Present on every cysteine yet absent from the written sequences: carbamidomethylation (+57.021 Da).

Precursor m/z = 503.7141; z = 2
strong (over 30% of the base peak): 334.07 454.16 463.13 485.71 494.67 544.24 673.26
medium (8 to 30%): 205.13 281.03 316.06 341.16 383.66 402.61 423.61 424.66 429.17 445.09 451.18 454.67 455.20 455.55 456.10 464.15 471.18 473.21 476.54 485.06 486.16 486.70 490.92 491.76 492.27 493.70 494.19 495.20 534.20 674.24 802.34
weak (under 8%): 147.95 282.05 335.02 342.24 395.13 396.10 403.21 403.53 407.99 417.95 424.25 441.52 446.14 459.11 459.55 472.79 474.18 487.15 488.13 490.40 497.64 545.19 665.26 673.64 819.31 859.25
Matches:
1. ETELAEEGE - 0.99
Modifications: none | Calculated mass: 1005.4139 Da | Intensity explained: 46% | Bonds covered: 5 of 8 | Protein: Band 4.1-like protein 2 (Epb41l2, O70318) | Location: 979-987 | Taxon: Mus musculus | Measured neutral mass: 1005.414 Da | Peptide ends: one end was not made by the enzyme
Marked peaks: 147.95 y1, 205.13 y2, 316.06 y3-H2O, 334.07 y3, 445.09 y4-H2O, 463.13 y4, 464.15 y4 iso1, 473.21 b4, 474.18 b4 iso1, 494.67 prec-H2O²⁺, 534.20 y5, 544.24 b5, 545.19 b5 iso1, 673.26 b6, 802.34 b7

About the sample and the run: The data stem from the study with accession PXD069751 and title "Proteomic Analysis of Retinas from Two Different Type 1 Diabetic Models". Source organism: Mus musculus. The sample: material: retina. Proteins were digested with trypsin. MS2 spectra: CID, acquired on Orbitrap Eclipse. Fragment m/z values are accurate only to about 0.5.